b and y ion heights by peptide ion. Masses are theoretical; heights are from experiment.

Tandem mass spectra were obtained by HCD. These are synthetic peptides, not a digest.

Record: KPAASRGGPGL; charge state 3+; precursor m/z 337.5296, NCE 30
132.102 (82) [y1];
189.123 (15) [y2];
226.155 (13) [b2];
286.176 (3) [y3];
297.192 (4) [b3];
306.185 (1) [b6++];
334.696 (4) [b7++];
363.206 (100) [b8++];
411.733 (8) [b9++];
440.243 (79) [b10++];
725.405 (18) [b8];
785.426 (2) [y9]

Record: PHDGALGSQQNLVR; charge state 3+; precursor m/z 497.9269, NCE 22
175.119 (29) [y1];
235.119 (6) [b2];
274.187 (30) [y2];
296.148 (5) [b6++];
315.190 (11) [y5++];
324.659 (18) [b7++];
350.146 (5) [b3];
368.175 (22) [b8++];
379.219 (22) [y6++];
387.271 (22) [y3];
422.735 (22) [y7++];
432.204 (33) [b9++];
451.246 (17) [y8++];
478.204 (35) [b5];
496.233 (47) [b10++];
501.314 (100) [y4];
553.255 (33) [b11++];
591.289 (62) [b6];
609.797 (17) [b12++];
629.373 (97) [y5];
648.310 (40) [b7];
659.331 (12) [b13++];
735.342 (24) [b8];
757.432 (25) [y6];
863.401 (13) [b9];
901.485 (7) [y8]

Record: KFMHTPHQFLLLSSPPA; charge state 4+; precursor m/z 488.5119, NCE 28
187.108 (46) [y2];
272.639 (1) [b4++];
284.160 (84) [y3];
336.501 (2) [b8+++];
371.193 (5) [y4];
385.524 (6) [b9+++];
407.211 (4) [b3];
423.218 (10) [b10+++];
440.218 (2) [b7++];
458.225 (1) [y5];
460.913 (9) [b11+++];
498.608 (5) [b12+++];
504.248 (13) [b8++];
515.612 (3) [y14+++];
527.618 (3) [b13+++];
544.270 (2) [b4];
571.309 (3) [y6];
577.782 (33) [b9++];
621.331 (3) [b16+++];
634.324 (77) [b10++];
684.393 (2) [y7];
690.866 (100) [b11++];
747.408 (21) [b12++];
772.915 (2) [y14++];
790.924 (9) [b13++];
834.440 (3) [b14++]

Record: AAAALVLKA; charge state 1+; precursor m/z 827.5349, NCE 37
143.081 (13) [b2];
214.119 (66) [b3];
218.150 (22) [y2];
285.156 (100) [b4];
331.234 (8) [y3];
398.240 (69) [b5];
430.302 (5) [y4];
497.308 (16) [b6]